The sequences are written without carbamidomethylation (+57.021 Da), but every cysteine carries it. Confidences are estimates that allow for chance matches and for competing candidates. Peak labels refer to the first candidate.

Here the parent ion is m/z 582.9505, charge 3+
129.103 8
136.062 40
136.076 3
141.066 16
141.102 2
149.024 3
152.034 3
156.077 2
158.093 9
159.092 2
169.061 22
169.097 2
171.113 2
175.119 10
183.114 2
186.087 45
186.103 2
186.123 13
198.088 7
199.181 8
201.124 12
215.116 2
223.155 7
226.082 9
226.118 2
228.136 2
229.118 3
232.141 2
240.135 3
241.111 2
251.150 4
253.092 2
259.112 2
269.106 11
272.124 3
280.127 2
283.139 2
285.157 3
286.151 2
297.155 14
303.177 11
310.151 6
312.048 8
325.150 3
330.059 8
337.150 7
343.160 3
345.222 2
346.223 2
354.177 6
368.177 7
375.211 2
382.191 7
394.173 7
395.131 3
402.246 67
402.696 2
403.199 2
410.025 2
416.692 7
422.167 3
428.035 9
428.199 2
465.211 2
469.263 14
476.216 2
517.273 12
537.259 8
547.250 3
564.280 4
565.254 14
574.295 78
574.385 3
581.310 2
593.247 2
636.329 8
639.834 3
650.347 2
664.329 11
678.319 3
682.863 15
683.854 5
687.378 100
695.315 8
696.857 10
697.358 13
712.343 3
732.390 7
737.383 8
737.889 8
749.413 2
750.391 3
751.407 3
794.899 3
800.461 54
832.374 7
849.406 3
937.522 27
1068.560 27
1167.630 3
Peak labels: {"158.09": "a2", "169.06": "b2-17", "171.11": "int IG", "175.12": "y1", "186.09": "b2", "215.12": "y2-17", "223.16": "int HI-28", "228.14": "int QV", "232.14": "y2", "241.11": "int MH-28", "251.15": "int HI", "269.11": "int MH", "272.12": "int GDV", "285.16": "b3", "286.15": "y3-17", "303.18": "y3", "343.16": "int GDVA", "354.18": "b4-98", "368.18": "int VMH", "382.19": "int MHI", "395.13": "int VS(+79.97)Q", "402.25": "y4", "469.26": "y9^2+", "517.27": "y5", "574.30": "y6", "581.31": "b6-98", "639.83": "y12-17^2+", "682.86": "y13-98^2+", "687.38": "y7", "712.34": "b7-98", "732.39": "y14-98^2+", "800.46": "y8", "849.41": "b8-98", "937.52": "y9", "1068.56": "y10", "1167.63": "y11"}
Candidates:
1. ANVS(+79.97)QVMHIIGDVAGR - almost certain
Mods: phosphorylation on S4
Calculated monoisotopic mass: 1745.8284 Da
Precursor mass error: +0.7 ppm
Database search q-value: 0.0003
Observed mass: 1745.830 Da
Order not shown by the fragments: A1-N2, S4-Q5

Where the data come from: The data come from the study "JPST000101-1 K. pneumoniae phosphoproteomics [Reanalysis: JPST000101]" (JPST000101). Organism of origin: Klebsiella pneumoniae. The sample: extract: phosphopeptide enrichment. Peptides were produced with trypsin as the protease. Spectra were acquired on TripleTOF 5600.